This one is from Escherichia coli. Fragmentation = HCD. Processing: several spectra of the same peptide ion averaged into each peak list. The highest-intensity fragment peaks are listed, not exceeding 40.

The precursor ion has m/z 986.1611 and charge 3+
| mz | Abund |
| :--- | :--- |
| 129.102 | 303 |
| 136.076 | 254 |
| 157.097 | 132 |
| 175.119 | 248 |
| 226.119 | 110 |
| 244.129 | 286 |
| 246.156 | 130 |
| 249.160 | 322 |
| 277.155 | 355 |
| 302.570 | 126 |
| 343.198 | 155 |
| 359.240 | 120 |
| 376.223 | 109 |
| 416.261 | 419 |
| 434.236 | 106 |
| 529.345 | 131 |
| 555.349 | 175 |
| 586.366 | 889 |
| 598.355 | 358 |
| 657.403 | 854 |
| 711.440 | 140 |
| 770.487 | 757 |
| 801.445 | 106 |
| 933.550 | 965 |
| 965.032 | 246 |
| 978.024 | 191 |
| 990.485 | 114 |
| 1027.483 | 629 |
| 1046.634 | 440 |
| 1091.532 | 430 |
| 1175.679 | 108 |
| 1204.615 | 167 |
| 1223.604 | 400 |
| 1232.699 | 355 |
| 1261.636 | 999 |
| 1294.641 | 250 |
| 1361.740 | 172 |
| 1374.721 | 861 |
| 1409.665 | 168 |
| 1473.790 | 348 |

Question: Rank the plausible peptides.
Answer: LYVLDDHGNPVADGEEGELYLAGIGLAR
ID confidence: 99%

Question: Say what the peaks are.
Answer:
y1 +R: 175.119
y2 +A: 246.156
y3 +L: 359.240
y4 +G: 416.261
y5 +I: 529.345
y6 +G: 586.366
y7 +A: 657.403
y8 +L: 770.487
y9 +Y: 933.550
y10 +L: 1046.634
y11 +E: 1175.679
y12 +G: 1232.699
y13 +E: 1361.740
b2 +LY: 277.155
b3 +V: 376.223
b9: 1027.483
b11 +PV: 1223.604
b12 +A: 1294.641
b13 +D: 1409.665
a2: 249.160
immonium Y: 136.076

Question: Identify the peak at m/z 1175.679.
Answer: The peak at m/z 1175.679 is y11: the last 11 residues (ELYLAGIGLAR), charge 1+.

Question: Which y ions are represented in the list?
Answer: y1, y2, y3, y4, y5, y6, y7, y8, y9, y10, y11, y12 and y13.

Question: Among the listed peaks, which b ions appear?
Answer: b2, b3, b9, b11, b12 and b13.